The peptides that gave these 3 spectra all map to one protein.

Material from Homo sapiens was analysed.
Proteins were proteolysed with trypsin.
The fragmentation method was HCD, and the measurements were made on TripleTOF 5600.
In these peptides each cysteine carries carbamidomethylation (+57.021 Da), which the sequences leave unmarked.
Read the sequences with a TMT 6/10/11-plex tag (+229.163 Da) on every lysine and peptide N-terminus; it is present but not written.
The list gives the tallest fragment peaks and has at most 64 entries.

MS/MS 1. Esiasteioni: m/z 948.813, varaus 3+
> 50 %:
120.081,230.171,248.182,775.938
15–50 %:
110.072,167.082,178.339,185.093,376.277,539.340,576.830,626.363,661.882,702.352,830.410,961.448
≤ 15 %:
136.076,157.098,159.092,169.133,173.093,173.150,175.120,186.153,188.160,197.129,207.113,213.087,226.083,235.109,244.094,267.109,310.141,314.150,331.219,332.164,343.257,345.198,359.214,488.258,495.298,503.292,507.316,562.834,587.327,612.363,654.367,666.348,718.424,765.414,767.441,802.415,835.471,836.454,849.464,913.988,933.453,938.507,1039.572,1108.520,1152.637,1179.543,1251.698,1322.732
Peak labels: 376.277 [y1+]; 539.340 [y2+]; 654.367 [y3+]; 767.441 [y4+]; 938.507 [y6+]; 1039.572 [y7+]; 359.214 [b1+]; 488.258 [b2+]; 587.327 [b3+]; 702.352 [b4+]; 830.410 [b5+]; 961.448 [b6+]; 1108.520 [b7+]; 1179.543 [b8+]; 331.219 [a1+]; 802.415 [a5+]; 933.453 [a6+]; 310.141 [internal PPD]; 120.081 [imm F]; 136.076 [imm Y]; 230.171 [intact tag]
Likeliest peptide: EEVDQMFAAFPPDVTGNLDYK
ID confidence: 99%
Not ruled out: none

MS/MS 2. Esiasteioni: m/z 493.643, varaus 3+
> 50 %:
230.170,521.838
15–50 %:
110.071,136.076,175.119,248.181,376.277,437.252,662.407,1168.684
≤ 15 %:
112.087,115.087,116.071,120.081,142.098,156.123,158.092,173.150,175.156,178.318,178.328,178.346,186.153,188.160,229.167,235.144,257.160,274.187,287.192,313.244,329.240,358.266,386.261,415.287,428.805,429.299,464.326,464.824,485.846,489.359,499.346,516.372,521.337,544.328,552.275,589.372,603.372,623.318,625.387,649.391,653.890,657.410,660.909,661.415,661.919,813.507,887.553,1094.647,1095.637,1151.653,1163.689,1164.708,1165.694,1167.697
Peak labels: 175.119 [y1+]; 274.187 [y2+]; 437.252 [y3+]; 552.275 [y4+]; 623.318 [y5+]; 287.192 [b1+]; 386.261 [b2+]; 499.346 [b3+]; 428.805 [b4++]; 464.326 [b5++]; 521.838 [b6++]; 603.372 [b7++]; 158.092 [y1-NH3+]; 257.160 [y2-NH3+]; 358.266 [a2+]; 544.328 [internal KAD]; 112.087 [imm R-NH3]; 136.076 [imm Y]; 230.170 [intact tag]; 464.824 [b5++ 13C]
Likeliest peptide: GVLKADYVR
ID confidence: 99%
Not ruled out: none

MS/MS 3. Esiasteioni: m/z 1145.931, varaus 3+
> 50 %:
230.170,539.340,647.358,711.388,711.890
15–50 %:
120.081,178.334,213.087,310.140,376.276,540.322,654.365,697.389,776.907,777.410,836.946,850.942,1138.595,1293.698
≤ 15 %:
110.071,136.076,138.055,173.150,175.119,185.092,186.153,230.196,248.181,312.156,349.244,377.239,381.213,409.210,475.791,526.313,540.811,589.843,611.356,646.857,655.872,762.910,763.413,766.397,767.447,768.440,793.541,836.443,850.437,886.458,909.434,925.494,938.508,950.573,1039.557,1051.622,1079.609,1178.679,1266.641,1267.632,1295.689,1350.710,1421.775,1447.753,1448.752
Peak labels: 376.276 [y1+]; 539.340 [y2+]; 654.365 [y3+]; 767.447 [y4+]; 938.508 [y6+]; 1039.557 [y7+]; 1350.710 [y10+]; 1447.753 [y11+]; 377.239 [b1+]; 950.573 [b4+]; 475.791 [b4++]; 1079.609 [b5+]; 1178.679 [b6+]; 589.843 [b6++]; 1293.698 [b7+]; 647.358 [b7++]; 1421.775 [b8+]; 711.388 [b8++]; 776.907 [b9++]; 850.437 [b10++]; 349.244 [a1+]; 793.541 [a3+]; 1051.622 [a5+]; 185.092 [internal PD-CO]; 213.087 [internal PD]; 310.140 [internal PPD]; 312.156 [internal PDV]; 409.210 [internal PPDV]; 120.081 [imm F]; 136.076 [imm Y]; 230.170 [intact tag]; 711.890 [b8++ 13C]; 777.410 [b9++ 13C]; 850.942 [b10++ 13C]; 1448.752 [y11+ 13C]
Likeliest peptide: FSKEEVDQMFAAFPPDVTGNLDYK
ID confidence: 99%
Not ruled out: none

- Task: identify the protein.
  Myosin regulatory light chain 2, ventricular/cardiac muscle isoform (MYL2, P10916).

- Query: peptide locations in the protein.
  GVLKADYVR (112-120), FSKEEVDQMFAAFPPDVTGNLDYK (130-153), EEVDQMFAAFPPDVTGNLDYK (133-153).

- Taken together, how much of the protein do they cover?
  33 of its 166 residues (20%).